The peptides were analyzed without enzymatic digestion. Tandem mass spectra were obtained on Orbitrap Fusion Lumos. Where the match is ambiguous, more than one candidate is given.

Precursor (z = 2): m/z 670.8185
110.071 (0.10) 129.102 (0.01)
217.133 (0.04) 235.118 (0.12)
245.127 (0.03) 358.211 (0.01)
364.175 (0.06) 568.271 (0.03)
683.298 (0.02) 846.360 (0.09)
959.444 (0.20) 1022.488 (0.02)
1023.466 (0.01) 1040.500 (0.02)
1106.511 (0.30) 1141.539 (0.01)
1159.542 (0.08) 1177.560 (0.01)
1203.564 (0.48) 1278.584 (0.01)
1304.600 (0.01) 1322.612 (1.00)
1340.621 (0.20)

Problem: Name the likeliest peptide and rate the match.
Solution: HPFLYDRETY, probability 0.99

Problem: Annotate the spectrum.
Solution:
- y4, 568.271
- y5, 683.298
- y6, 846.360
- y7, 959.444
- y8, 1106.511
- y9, 1203.564
- b2, 235.118
- b9, 1159.542
- b3-H2O, 364.175
- b8-H2O, 1040.500
- b9-H2O, 1141.539
- precursor, 1340.621
- int. PF-CO, 217.133
- int. PF, 245.127
- int. PFL, 358.211
- imm. H, 110.071